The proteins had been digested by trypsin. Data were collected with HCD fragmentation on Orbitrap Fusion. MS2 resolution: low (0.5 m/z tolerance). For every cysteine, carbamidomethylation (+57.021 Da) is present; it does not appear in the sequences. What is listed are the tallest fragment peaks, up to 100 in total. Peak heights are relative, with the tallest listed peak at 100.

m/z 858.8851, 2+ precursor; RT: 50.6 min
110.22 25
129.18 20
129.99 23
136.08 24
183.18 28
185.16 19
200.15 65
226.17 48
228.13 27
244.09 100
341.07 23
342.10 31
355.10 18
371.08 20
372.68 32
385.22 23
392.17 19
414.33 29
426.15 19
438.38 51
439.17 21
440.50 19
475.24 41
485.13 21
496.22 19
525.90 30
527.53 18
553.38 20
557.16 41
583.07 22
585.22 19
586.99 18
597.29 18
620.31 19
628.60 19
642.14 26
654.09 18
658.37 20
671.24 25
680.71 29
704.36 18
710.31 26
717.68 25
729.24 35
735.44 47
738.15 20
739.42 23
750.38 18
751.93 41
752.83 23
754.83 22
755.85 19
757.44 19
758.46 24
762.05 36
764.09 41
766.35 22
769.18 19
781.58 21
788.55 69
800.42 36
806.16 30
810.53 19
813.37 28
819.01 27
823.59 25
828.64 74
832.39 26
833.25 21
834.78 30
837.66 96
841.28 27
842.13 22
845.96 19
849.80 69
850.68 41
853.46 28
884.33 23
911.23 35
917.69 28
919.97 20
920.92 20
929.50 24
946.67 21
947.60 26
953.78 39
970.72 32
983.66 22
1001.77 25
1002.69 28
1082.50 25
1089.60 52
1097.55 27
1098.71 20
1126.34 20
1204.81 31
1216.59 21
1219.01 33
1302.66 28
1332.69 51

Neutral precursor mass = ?
By the relation M = (m/z − 1.00728) × 2, M is 1715.756 Da.

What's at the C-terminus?
It is lysine (K).

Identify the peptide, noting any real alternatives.
[+43.0058]-FGHNEGDEPAFTQPK (very likely)

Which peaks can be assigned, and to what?
mz,ion
788.55,y7
849.80,prec-H2O++
1089.60,y10
1332.69,y12
226.17,y2-H2O
735.44,y13++
764.09,y14++
800.42,b7
917.69,y8
1097.55,b10
110.22,imm H
929.50,b8
385.22,b3
1216.59,a11
129.18,y1-H2O
1098.71,b10 iso1
620.31,y5

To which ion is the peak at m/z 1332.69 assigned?
The annotation at m/z 1332.69 is y12, which stands for the last 12 residues (NEGDEPAFTQPK), charge 1+.